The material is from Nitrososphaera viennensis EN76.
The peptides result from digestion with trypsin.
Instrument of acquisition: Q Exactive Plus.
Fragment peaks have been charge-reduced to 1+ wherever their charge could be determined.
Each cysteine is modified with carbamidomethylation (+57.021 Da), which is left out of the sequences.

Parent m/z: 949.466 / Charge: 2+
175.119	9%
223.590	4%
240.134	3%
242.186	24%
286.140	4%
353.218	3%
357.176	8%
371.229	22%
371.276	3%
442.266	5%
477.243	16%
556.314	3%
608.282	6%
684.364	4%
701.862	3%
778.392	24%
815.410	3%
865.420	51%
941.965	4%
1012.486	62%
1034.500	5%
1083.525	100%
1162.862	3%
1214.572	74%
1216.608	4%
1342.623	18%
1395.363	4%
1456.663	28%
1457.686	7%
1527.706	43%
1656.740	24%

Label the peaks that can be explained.
175.119 → y1 +R
477.243 → y4 +SQS
608.282 → y5 +M
778.392 → y7 +GL
865.420 → y8 +S
1012.486 → y9 +F
1083.525 → y10 +A
1214.572 → y11 +M
1342.623 → y12 +Q
1456.663 → y13 +N
1527.706 → y14 +A
1656.740 → y15 +E
242.186 → b2 +LK
371.229 → b3 +E
442.266 → b4 +A
556.314 → b5 +N
684.364 → b6 +Q
815.410 → b7 +M
353.218 → b3-18

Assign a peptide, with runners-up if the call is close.
LKEANQMAFSGLMSQSR
ID confidence: high

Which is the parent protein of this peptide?
Mevalonate kinase (mvk, A0A060HIS7), residues 213 to 229.